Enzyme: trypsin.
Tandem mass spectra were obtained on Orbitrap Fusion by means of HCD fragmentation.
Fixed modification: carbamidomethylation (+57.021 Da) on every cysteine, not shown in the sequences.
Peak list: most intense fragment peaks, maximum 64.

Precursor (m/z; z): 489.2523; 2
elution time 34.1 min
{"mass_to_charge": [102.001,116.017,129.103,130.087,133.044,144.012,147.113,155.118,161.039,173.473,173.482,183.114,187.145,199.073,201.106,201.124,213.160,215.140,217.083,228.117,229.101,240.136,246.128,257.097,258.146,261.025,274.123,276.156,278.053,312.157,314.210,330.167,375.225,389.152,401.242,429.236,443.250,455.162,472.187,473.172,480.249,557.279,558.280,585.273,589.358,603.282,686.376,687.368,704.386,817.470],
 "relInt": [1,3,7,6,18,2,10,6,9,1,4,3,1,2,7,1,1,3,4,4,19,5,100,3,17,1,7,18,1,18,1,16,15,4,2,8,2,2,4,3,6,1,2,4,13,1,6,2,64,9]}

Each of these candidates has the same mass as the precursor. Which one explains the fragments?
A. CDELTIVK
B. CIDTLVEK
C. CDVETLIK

B, sequence CIDTLVEK. A count of matched b and y ions gives 2 for A, 9 for B and 2 for C.

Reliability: secure, 99%
Peak identities: 246.128 [a2], 704.386 [y6], 133.044 [a1], 276.156 [y2], 312.157 [internal IDT-H2O], 258.146 [y2-H2O], 330.167 [internal IDT], 375.225 [y3], 589.358 [y5], 147.113 [y1], 817.470 [y7], 429.236 [internal DTLV], 129.103 [y1-H2O], 274.123 [b2], 480.249 [precursor-H2O^2+], 686.376 [y6-H2O], 130.087 [y1-NH3], 472.187 [b4-H2O], 217.083 [internal DT], 389.152 [b3], 585.273 [b5-H2O], 215.140 [internal TL], 199.073 [internal DT-H2O], 443.250 [internal IDTL], 314.210 [internal TLV], 213.160 [internal LV], 603.282 [b5], 187.145 [internal TL-CO]